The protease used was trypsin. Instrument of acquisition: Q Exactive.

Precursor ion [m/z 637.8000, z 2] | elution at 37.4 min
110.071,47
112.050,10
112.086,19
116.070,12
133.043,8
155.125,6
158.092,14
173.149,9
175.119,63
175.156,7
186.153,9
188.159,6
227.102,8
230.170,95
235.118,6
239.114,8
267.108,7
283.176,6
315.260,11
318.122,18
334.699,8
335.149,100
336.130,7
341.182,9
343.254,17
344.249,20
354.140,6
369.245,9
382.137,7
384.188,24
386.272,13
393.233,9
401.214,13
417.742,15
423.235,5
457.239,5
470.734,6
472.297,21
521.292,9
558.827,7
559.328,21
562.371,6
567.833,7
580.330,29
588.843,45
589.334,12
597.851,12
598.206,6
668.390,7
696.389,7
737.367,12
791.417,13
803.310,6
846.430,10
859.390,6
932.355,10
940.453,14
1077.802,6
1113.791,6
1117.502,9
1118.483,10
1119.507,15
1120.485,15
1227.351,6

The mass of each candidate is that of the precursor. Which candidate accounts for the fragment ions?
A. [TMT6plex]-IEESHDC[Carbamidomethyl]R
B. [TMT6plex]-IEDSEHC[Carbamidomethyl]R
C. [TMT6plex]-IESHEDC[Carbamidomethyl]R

Selected: C, [TMT6plex]-IESHEDC[Carbamidomethyl]R. Matching b and y ions: 8 for A, 8 for B and 10 for C.

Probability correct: 0.90
Assigned peaks: y1+ (175.119); y2+ (335.149); y6+ (803.310); y7+ (932.355); b1+ (343.254); b2+ (472.297); b3+ (559.328); b4+ (696.389); b6+ (940.453); b6++ (470.734); y1-NH3+ (158.092); y2-NH3+ (318.122); a1+ (315.260); a4+ (668.390); int(ESH-H2O) (336.130); int(ESH) (354.140); int(HED) (382.137); H immonium (110.071); R-NH3 immonium (112.086); C(cam) immonium (133.043); tag ion (230.170)